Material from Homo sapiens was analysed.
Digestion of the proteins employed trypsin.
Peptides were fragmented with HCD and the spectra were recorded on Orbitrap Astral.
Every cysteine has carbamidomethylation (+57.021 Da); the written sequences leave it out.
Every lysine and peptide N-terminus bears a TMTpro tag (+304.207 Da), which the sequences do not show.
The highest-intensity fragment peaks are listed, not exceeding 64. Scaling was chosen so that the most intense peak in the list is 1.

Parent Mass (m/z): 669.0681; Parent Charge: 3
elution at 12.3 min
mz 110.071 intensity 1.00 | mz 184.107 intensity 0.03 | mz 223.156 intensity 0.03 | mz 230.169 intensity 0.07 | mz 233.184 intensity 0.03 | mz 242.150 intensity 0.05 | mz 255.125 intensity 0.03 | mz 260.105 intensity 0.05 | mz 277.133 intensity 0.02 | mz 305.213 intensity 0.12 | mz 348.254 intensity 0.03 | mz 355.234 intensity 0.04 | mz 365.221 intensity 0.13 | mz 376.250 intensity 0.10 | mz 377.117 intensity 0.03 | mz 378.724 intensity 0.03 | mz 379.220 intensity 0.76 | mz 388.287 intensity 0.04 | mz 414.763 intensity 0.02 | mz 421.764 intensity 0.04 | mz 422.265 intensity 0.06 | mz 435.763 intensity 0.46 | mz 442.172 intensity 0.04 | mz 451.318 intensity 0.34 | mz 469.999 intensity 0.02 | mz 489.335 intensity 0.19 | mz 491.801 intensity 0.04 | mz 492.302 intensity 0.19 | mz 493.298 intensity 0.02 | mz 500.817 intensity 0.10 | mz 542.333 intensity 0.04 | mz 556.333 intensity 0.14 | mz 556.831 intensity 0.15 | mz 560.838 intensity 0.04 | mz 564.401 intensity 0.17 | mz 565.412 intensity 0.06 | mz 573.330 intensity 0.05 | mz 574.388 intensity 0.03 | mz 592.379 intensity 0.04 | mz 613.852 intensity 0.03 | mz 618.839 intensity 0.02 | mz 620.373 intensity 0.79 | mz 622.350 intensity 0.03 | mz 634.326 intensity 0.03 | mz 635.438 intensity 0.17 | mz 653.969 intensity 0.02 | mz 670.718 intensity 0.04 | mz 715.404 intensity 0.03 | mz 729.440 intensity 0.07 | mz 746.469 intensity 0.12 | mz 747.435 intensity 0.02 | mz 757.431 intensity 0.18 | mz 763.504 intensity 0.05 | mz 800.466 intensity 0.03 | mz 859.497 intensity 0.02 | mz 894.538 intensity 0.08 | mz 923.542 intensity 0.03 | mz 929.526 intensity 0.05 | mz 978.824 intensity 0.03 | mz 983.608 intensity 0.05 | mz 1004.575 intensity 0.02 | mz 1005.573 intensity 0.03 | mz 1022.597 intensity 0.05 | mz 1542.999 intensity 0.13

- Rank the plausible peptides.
  AIMHLLQMQALK
Match confidence: 0.99
Other possibilities: none in contention

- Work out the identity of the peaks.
  451.318 = y1; 564.401 = y2; 635.438 = y3; 763.504 = y4; 894.538 = y5; 1022.597 = y6; 376.250 = b1; 489.335 = b2; 620.373 = b3; 757.431 = b4; 379.220 = b4²⁺; 435.763 = b5²⁺; 983.608 = b6; 492.302 = b6²⁺; 556.333 = b7²⁺; 746.469 = y4-NH3; 1005.573 = y6-NH3; 348.254 = a1; 592.379 = a3; 729.440 = a4; 242.150 = int. LQ; 260.105 = int. QM; 355.234 = int. LLQ; 110.071 = imm H; 305.213 = tag ion; 556.831 = b7²⁺ iso1